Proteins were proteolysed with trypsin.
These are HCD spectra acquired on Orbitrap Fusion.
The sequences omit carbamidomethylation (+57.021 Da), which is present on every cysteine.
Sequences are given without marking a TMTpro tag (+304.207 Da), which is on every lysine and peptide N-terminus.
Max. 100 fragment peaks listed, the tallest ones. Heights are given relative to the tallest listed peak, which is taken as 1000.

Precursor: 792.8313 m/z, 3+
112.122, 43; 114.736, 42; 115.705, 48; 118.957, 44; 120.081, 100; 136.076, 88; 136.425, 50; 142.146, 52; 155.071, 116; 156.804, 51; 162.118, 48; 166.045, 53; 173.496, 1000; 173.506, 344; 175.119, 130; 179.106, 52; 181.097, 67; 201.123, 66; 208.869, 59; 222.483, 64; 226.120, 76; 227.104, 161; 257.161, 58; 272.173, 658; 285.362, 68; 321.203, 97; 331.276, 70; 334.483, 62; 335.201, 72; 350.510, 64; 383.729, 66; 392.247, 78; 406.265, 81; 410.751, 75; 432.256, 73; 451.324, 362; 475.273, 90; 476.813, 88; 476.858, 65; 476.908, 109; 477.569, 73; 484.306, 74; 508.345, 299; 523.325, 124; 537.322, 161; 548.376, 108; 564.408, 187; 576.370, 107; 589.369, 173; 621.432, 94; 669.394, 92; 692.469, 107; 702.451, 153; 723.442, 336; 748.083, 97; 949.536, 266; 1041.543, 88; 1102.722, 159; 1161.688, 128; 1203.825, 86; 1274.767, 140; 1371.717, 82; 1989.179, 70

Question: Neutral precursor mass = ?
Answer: Computed: 2375.472 Da. Method: (m/z − 1.00728) × 3.

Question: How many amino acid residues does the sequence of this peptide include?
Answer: Peptide length = 16 residues.

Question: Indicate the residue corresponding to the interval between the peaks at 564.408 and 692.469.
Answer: Taking the difference yields 128.061, in agreement with glutamine (Q), residue mass 128.059.

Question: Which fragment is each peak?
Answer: [(120.08, "immonium F"), (392.25, "b1"), (451.32, "y1"), (548.38, "a3"), (564.41, "y2"), (576.37, "b3"), (692.47, "y3"), (723.44, "b4"), (949.54, "b6"), (1102.72, "y7"), (1161.69, "b8"), (1274.77, "b9")]

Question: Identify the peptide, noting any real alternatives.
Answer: SIAFPELVLPTVLQLK (prob. 99%)

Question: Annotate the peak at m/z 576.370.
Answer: m/z 576.370 is due to b3, that is, the first 3 residues (SIA), charge 1+.

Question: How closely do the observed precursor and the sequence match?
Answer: Calculated m/z 792.8302 implies an error of +1.3 ppm.